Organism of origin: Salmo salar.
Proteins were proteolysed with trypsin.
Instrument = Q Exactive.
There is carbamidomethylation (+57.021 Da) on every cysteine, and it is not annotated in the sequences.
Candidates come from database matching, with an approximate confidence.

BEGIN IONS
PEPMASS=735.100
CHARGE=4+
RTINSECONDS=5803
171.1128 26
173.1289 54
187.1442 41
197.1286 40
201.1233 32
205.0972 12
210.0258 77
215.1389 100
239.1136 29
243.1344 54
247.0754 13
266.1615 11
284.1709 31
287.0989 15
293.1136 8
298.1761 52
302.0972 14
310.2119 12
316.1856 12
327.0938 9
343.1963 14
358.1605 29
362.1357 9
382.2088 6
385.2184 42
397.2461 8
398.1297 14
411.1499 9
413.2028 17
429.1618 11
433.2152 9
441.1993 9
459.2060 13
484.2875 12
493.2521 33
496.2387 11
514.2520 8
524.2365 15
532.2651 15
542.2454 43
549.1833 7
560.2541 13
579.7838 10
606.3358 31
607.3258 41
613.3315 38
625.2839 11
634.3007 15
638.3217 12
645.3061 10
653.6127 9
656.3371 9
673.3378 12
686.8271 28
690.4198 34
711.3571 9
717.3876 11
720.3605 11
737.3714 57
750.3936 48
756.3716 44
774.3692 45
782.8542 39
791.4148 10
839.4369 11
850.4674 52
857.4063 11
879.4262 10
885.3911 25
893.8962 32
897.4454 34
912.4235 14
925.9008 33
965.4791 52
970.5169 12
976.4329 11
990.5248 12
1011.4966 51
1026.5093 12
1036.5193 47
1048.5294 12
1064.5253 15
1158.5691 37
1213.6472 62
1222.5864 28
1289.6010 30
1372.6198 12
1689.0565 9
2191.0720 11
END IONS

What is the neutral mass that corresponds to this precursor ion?
M = (m/z − 1.00728) × 4 = 2936.371 Da.

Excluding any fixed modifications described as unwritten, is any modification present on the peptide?
Yes, modified as follows: oxidation on M16.

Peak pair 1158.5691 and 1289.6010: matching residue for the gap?
The peaks are 131.0319 apart, matching methionine (M) with residue mass 131.0405.

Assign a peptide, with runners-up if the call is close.
LEDTTITLTVGNDGAM[Oxidation]MFNFHEVTHK
Confidence in the match: 98%

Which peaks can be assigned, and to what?
mz,ion
284.1709,y(2)
385.2184,y(3)
484.2875,y(4)
613.3315,y(5)
750.3936,y(6)
897.4454,y(7)
1011.4966,y(8)
1158.5691,y(9)
579.7838,y(9)^2+
1289.6010,y(10)
645.3061,y(10)^2+
782.8542,y(13)^2+
925.9008,y(16)^2+
243.1344,b(2)
358.1605,b(3)
459.2060,b(4)
560.2541,b(5)
673.3378,b(6)
266.1615,y(2)-18
893.8962,y(16)-64^2+
441.1993,b(4)-18
542.2454,b(5)-18
756.3716,b(7)-18
970.5169,b(9)-18
215.1389,a(2)
287.0989,internal GND
298.1761,internal TTI-18
316.1856,internal TTI